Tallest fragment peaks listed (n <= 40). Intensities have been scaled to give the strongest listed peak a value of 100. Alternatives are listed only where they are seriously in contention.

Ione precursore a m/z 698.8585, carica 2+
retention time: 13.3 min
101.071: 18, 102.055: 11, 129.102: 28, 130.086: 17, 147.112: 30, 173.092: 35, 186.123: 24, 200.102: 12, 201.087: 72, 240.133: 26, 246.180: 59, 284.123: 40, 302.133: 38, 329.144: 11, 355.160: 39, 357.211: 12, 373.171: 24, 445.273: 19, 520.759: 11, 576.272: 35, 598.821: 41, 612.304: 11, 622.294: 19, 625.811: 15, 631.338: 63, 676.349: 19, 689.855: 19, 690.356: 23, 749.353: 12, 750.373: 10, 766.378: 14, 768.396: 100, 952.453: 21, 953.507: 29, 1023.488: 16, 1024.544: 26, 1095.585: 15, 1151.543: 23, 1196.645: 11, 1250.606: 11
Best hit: AETAAK[Carbamidomethyl]HGEAQVK (prob. 90%)
Mods: carbamidomethylation on K6
Monoisotopic mass: 1395.7106 Da
Intensity explained: 90%
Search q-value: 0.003
Residues the ladder does not order: A1-E2, G8-E9
Annotation:
101.071: 18 imm(Q), 102.055: 11 imm(E), 129.102: 28 y1-H2O, 130.086: 17 y1-NH3, 147.112: 30 y1, 173.092: 35 a2, 186.123: 24 none, 200.102: 12 AQ internal, 201.087: 72 b2, 240.133: 26 none, 246.180: 59 y2, 284.123: 40 b3-H2O, 302.133: 38 b3, 329.144: 11 EAQ internal, 355.160: 39 b4-H2O, 357.211: 12 y3-NH3, 373.171: 24 b4, 445.273: 19 y4, 520.759: 11 none, 576.272: 35 b11++, 598.821: 41 y11++, 612.304: 11 b6-NH3, 622.294: 19 none, 625.811: 15 b12++, 631.338: 63 y6, 676.349: 19 none, 689.855: 19 parent-H2O++, 690.356: 23 parent-H2O++ isotope, 749.353: 12 b7-NH3, 750.373: 10 none, 766.378: 14 b7, 768.396: 100 y7, 952.453: 21 b9, 953.507: 29 y8, 1023.488: 16 b10, 1024.544: 26 y9, 1095.585: 15 y10, 1151.543: 23 b11, 1196.645: 11 y11, 1250.606: 11 b12

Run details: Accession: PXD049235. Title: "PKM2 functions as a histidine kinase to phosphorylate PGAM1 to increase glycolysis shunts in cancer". The sample was prepared from Homo sapiens. The study asks how PGAM1 activity is upregulated in tumour cells and shows that PKM2 acts as a histidine kinase that phosphorylates PGAM1 at H11, which requires prior Src-mediated Y119 phosphorylation. PGAM1 immunoprecipitated from A549 cells, SDS-PAGE, in-gel reduction, alkylation and trypsin/chymotrypsin digestion; nano-LC C18 (Easy-nLC 1200) on Q Exactive, positive mode, data-dependent HCD, m/z 300-1800. Recorded for this sample: strain: A549; material: cells; extract: PGAM1 immunoprecipitate, in-gel digest. Proteins were proteolysed with trypsin. These are HCD spectra acquired on Q Exactive HF.